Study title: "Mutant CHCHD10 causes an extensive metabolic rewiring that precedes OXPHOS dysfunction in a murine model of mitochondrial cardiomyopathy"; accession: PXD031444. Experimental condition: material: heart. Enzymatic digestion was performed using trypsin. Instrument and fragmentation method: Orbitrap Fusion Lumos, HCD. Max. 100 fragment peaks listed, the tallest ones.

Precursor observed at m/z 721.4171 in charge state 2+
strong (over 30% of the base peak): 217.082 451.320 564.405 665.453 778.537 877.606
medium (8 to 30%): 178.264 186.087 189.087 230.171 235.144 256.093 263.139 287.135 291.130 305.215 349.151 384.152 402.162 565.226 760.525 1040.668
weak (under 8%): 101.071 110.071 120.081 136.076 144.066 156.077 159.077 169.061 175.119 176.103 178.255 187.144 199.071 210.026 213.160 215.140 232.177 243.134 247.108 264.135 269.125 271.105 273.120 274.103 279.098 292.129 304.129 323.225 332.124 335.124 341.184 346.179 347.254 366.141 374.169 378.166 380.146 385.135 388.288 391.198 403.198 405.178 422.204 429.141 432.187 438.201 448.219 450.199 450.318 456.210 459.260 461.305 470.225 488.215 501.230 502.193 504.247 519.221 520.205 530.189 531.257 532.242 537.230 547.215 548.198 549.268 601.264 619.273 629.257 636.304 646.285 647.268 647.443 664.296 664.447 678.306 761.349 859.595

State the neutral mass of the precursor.
That works out to 1440.820 Da: (m/z − 1.00728) × 2.

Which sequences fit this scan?
DTGQYVLTLK[TMTpro] (confidence 99%)

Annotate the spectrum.
451.320 [y1] | 665.453 [y3] | 778.537 [y4] | 564.405 [y2] | 877.606 [y5] | 217.082 [b2] | 402.162 [b4] | 565.226 [b5] | 287.135 [TGQ internal] | 186.087 [GQ internal] | 1040.668 [y6] | 189.087 [a2] | 384.152 [b4-H2O] | 305.215 [cleaved tag] | 349.151 [GQY internal] | 256.093 [b3-H2O] | 263.139 [YV internal] | 235.144 [YV-CO internal] | 760.525 [y4-H2O] | 136.076 [Imm-Y] | 547.215 [b5-H2O] | 450.199 [TGQY internal] | 199.071 [b2-H2O] | 664.296 [b6] | 548.198 [b5-NH3] | 101.071 [Imm-Q] | 537.230 [a5] | 292.129 [QY internal] | 374.169 [a4] | 646.285 [b6-H2O] | 647.443 [y3-H2O] | 859.595 [y5-H2O] | 264.135 [QY-CO internal] | 448.219 [GQYV internal] | 274.103 [b3] | 159.077 [TG internal] | 215.140 [LT internal] | 391.198 [QYV internal] | 647.268 [b6-NH3] | 269.125 [TGQ-H2O internal] | 636.304 [a6] | 385.135 [b4-NH3] | 213.160 [VL internal] | 187.144 [LT-CO internal]

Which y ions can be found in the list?
y1, y2, y3, y4, y5 and y6.

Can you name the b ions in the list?
b2, b3, b4, b5 and b6.

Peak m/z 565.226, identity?
At m/z 565.226 the ion is b5, which denotes the first 5 residues (DTGQY), charge 1+.